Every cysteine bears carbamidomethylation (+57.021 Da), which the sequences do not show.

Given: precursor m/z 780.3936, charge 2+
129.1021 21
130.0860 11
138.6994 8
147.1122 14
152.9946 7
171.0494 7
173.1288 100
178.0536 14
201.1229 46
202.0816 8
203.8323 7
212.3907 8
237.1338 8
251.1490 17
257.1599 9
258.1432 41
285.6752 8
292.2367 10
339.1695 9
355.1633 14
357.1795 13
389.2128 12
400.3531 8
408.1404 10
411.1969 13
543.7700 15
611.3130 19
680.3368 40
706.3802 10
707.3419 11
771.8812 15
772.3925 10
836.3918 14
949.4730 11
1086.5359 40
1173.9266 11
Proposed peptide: TVSSVHLENGFNQK (prob. 0.99)
Mods: none | Theoretical neutral mass: 1558.7740 Da | Intensity explained: 78% | Bonds covered: 7 of 13 | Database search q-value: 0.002 | Observed mass: 1558.773 Da
Assigned peaks: 129.1021 is y1-H2O, 130.0860 is y1-NH3, 147.1122 is y1, 173.1288 is a2, 201.1229 is b2, 237.1338 is internal-VH, 251.1490 is internal-HL, 257.1599 is y2-H2O, 258.1432 is y2-NH3, 357.1795 is b4-H2O, 389.2128 is y3, 411.1969 is internal-SSVH, 543.7700 is y9²⁺, 611.3130 is b6, 680.3368 is y12²⁺, 706.3802 is b7-H2O, 707.3419 is y6, 771.8812 is prec-NH3²⁺, 836.3918 is y7, 949.4730 is y8, 1086.5359 is y9

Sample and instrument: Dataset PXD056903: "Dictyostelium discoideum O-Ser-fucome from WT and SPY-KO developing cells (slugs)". The origin of the sample is Dictyostelium discoideum. Anti-FOS antibody bead immunoprecipitation from CHAPS lysate, elution with methylfucoside in urea, reduction, alkylation, LysC/trypsin digestion, C18 cleanup; nanoLC 75 min gradient, Q Exactive Plus, stepped HCD, top 20. Conditions of this sample: strain: AX3; genotype: wild type; treatment: immunoprecipitation with anti-O-Ser-fucose antibody; extract: anti-FOS immunoprecipitate. Digestion: trypsin. The spectra come from Q Exactive Plus, and fragmentation was by HCD.